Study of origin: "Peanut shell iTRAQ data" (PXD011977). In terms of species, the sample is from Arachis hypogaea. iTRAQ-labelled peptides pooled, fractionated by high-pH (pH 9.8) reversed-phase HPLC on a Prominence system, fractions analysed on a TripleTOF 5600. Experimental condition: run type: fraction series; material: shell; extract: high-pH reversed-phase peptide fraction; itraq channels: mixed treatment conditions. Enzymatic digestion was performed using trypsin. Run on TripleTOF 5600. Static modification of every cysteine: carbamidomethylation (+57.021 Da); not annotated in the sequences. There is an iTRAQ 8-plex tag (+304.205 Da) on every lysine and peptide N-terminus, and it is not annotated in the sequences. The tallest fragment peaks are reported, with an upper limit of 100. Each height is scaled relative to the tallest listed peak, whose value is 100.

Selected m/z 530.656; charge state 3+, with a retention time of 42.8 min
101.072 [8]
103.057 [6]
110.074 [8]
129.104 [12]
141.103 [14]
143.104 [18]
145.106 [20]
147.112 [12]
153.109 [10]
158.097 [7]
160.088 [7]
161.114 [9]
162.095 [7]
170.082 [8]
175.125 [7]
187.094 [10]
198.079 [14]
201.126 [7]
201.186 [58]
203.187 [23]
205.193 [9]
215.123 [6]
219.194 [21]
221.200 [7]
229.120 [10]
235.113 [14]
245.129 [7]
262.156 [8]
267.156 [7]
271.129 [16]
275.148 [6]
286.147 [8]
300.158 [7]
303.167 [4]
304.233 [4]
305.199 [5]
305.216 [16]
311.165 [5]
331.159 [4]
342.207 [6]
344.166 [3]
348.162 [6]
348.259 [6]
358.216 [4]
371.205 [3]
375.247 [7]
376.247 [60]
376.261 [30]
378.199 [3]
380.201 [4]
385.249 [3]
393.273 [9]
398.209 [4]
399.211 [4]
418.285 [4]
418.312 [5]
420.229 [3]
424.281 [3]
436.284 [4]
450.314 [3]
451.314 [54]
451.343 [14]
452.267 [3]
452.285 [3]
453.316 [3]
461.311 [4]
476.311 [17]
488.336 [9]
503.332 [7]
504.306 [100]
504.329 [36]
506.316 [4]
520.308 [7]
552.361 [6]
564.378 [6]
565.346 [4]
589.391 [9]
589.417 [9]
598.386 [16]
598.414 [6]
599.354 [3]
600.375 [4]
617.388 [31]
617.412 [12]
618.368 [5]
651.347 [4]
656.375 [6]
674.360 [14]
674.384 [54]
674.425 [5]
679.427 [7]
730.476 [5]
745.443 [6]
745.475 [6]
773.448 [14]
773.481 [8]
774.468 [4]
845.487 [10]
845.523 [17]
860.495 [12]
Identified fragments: 348.259 [a1] | 376.247 [b1] | 451.314 [y1] | 476.311 [a2] | 504.306 [b2] | 589.391 [a3] | 598.386 [y2] | 599.354 [y7-NH3^2+] | 600.375 [b3-NH3] | 617.388 [b3] | 730.476 [b4] | 745.443 [y3] | 845.487 [b5] | 860.495 [y4]
Possible sequences:
1. AQIIDFFK	0.99
Modified residues: only the fixed ones
Elemental formula: C62[13C]14H120N16[15N]2O18
Intensity explained: 29%
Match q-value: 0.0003
Measured neutral mass: 1588.946 Da
Order not shown by the fragments: none